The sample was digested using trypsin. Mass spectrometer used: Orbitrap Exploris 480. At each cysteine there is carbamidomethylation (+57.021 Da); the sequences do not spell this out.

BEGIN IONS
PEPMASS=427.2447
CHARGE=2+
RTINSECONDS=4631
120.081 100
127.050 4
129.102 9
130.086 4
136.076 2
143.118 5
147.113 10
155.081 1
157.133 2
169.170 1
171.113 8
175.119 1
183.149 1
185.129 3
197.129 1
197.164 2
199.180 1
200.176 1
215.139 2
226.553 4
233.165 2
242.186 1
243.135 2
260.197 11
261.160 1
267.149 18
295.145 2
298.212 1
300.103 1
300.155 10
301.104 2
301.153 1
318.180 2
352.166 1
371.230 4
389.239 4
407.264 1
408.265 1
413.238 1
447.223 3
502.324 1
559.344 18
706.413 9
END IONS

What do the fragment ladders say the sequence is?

The precursor at m/z 427.2447, charge 2+, has a neutral mass of 852.475 Da.

Starting from water plus a proton (19.018), the y series reads from the C-terminus:
y1 147.113: +128.095 = K
y2 260.197: +113.084 = L/I
y3 389.239: +129.042 = E
y4 502.324: +113.085 = L/I
y5 559.344: +57.020 = G
y6 706.413: +147.069 = F
Gap from the last y ion to MH+: 147.07 = F

b series, N-terminal residue first, counted from a proton (1.007):
b2 295.145: +294.138 = perhaps F + F
b3 352.166: +57.021 = G

For the matched peptide, FFGIELK, the calculated mass is 852.475 Da. The ladders do not distinguish L from I.

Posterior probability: 99%
Ions assigned: imm(F) 120.08, y1-H2O+ 129.10, y1-NH3+ 130.09, internal GI-CO 143.12, y1+ 147.11, internal GI 171.11, internal IE-CO 215.14, y2-H2O+ 242.19, internal IE 243.14, y2+ 260.20, a2+ 267.15, b2+ 295.15, internal GIE 300.16, internal FGI 318.18, b3+ 352.17, y3-H2O+ 371.23, y3+ 389.24, internal GIEL 413.24, internal FGIE 447.22, y4+ 502.32, y5+ 559.34, y6+ 706.41